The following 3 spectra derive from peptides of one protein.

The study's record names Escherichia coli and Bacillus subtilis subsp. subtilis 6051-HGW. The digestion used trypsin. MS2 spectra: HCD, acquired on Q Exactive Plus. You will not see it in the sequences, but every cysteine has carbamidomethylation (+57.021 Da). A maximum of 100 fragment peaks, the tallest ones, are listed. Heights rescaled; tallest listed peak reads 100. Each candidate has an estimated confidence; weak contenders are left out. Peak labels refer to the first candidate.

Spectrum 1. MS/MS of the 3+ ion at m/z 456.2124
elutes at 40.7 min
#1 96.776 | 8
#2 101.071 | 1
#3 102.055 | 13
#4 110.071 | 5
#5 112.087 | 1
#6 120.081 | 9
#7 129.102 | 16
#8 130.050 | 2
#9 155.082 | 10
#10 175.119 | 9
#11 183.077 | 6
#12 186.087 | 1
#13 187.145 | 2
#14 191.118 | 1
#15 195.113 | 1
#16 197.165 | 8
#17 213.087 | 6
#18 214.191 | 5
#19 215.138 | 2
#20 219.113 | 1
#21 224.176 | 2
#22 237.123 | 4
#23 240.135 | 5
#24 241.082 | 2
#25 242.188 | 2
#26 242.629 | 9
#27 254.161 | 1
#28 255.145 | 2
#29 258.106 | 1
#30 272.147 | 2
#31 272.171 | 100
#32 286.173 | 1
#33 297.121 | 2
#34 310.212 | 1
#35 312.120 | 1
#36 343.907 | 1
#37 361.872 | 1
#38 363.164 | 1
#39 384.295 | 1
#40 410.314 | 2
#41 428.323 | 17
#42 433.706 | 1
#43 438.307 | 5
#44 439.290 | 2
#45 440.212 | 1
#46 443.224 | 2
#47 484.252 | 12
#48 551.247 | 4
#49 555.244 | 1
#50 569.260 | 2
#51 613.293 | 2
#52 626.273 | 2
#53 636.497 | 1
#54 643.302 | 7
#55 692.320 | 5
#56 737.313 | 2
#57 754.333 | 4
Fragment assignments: imm(Q) = 101.071; imm(E) = 102.055; imm(R-NH3) = 112.087; a2 = 155.082; y1 = 175.119; b2 = 183.077; GQ internal = 186.087; PD internal = 213.087; y4^2 = 242.629; y2-H2O = 254.161; y2-NH3 = 255.145; QE internal = 258.106; y2 = 272.171; b3 = 312.120; b4 = 440.212; KEGQ internal = 443.224; y4 = 484.252; b5-H2O = 551.247; b5 = 569.260; y5 = 613.293; b6 = 626.273; b7-NH3 = 737.313; b7 = 754.333
Hits: {"(-17.03)-QAEKEGQEPDPR": "firm"}

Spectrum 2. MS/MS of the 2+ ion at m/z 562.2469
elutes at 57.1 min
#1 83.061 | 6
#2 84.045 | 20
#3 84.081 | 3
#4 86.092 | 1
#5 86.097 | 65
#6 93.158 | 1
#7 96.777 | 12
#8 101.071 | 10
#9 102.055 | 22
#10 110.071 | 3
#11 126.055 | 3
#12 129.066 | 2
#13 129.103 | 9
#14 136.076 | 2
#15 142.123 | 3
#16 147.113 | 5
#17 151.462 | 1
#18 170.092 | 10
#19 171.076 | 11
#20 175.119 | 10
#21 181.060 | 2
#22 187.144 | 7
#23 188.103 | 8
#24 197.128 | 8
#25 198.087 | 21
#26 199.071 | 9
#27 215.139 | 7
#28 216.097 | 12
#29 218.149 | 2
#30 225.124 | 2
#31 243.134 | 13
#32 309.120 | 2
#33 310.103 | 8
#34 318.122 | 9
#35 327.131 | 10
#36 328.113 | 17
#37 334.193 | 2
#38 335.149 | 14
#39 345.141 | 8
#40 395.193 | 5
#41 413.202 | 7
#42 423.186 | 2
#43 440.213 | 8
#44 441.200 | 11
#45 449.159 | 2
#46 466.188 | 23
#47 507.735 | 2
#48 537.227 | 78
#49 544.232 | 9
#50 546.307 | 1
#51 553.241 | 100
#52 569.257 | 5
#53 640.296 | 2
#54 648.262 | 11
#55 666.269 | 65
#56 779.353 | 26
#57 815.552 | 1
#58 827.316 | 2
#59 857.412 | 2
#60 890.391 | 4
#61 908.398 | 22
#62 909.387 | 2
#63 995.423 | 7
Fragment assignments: imm(E-H2O) = 84.045; imm(L/I) = 86.097; a1 = 101.071; imm(E) = 102.055; y1 = 175.119; a2 = 188.103; b2-H2O = 198.087; b2-NH3 = 199.071; EL-CO internal = 215.139; b2 = 216.097; EL-H2O internal = 225.124; EL internal = 243.134; y2-NH3 = 318.122; b3-H2O = 327.131; b3-NH3 = 328.113; y2 = 335.149; b3 = 345.141; b4-H2O = 440.213; b4-NH3 = 441.200; y3-NH3 = 449.159; y3 = 466.188; y4 = 537.227; prec-H2O^2 = 553.241; b5-H2O = 569.257; b6-H2O = 640.296; y5-H2O = 648.262; y5 = 666.269; y6 = 779.353; y7-H2O = 890.391; y7 = 908.398; y8 = 995.423
Hits: {"QSELEAMCR": "firm"}

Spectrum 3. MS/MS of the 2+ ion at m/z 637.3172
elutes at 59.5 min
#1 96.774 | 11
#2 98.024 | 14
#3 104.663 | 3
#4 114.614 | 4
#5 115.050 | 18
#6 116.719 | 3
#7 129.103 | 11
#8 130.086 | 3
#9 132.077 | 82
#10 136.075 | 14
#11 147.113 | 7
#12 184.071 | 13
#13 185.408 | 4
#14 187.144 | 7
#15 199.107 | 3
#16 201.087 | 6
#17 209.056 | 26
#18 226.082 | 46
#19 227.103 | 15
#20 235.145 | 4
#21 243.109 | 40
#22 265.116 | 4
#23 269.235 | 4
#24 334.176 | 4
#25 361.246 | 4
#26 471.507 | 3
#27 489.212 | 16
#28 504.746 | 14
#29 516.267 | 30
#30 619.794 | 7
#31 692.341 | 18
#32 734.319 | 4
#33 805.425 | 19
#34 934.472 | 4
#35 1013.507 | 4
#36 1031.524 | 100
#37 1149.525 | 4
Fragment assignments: y1-H2O = 129.103; y1-NH3 = 130.086; y1 = 147.113; PE-CO internal = 199.107; b2-NH3 = 226.082; PE internal = 227.103; b2 = 243.109; y3 = 361.246; y9^2 = 516.267; y6 = 692.341; y7 = 805.425; y8 = 934.472; y9-H2O = 1013.507; y9 = 1031.524
Hits: {"NQPELSEDTIK": "firm"}

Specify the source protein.
Phosphoenolpyruvate carboxylase (ppc, Q8X743, Escherichia coli).

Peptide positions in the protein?
NQPELSEDTIK (113-123), QSELEAMCR (747-755), QAEKEGQEPDPR (852-863).

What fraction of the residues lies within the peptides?
32 out of 883 residues (4%).